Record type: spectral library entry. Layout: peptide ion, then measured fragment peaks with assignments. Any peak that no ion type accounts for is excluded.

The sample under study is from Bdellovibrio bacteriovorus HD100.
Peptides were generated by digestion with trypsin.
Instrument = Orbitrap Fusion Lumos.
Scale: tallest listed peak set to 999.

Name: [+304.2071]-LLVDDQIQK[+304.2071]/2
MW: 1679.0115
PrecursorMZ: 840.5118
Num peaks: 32
305.214 384 intact tag
359.119 41 internal-DDQ
390.303 322 a1
418.298 999 b1
451.319 709 y1
458.186 28 internal-VDDQ
503.388 84 a2
531.382 780 b2
561.367 76 y2-18
562.351 139 y2-17
579.378 619 y2
602.453 71 a3
630.450 475 b3
692.462 297 y3
745.477 502 b4
803.494 168 y4-17
820.520 469 y4
831.508 141 parent-18^2
831.998 118 parent-17^2
860.503 722 b5
918.524 29 y5-17
935.547 409 y5
960.567 105 a6
988.562 633 b6
1033.549 64 y6-17
1050.573 390 y6
1073.653 65 a7
1101.646 437 b7
1149.641 309 y7
1201.712 51 a8
1229.704 265 b8
1262.724 394 y8
Probability: 99%

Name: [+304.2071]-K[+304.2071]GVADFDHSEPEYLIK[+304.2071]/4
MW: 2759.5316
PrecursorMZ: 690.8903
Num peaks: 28
110.071 278 immonium H
207.087 27 internal-HS-18
225.098 35 internal-HS
227.102 197 internal-EP
305.214 73 intact tag
369.261 37 b1^2
390.165 226 internal-PEY
451.319 859 y1
493.612 247 b8^3
540.338 324 b5^2
564.403 665 y2
565.637 256 b10^3
641.002 260 b12^3
671.385 999 b7^2
677.487 313 y3
739.914 199 b8^2
774.423 61 b9-18^2
783.431 139 b9^2
838.946 83 b10-18^2
840.548 238 y4
847.951 235 b10^2
951.581 28 y5-18
960.999 33 b12^2
969.595 46 y5
1066.646 282 y6
1079.668 27 b5
1282.718 30 y8
1341.759 38 b7
Probability: 99%

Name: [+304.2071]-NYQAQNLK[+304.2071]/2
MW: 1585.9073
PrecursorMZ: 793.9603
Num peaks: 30
305.214 259 intact tag
391.261 109 a1
419.257 759 b1
451.320 999 y1
554.326 292 a2
564.403 434 y2
582.321 441 b2
661.421 39 y3-17
678.445 507 y3
682.384 168 a3
693.352 51 b3-17
710.378 856 b3
753.419 119 a4
781.416 617 b4
785.448 741 parent-17^2
789.475 165 y4-17
806.506 438 y4
860.513 78 y5-17
877.540 676 y5
881.476 80 a5
909.473 584 b5
988.582 87 y6-17
995.521 93 a6
1005.601 240 y6
1006.492 75 b6-17
1023.517 704 b6
1108.611 112 a7
1119.573 63 b7-17
1136.601 505 b7
1168.665 299 y7
Probability: 99%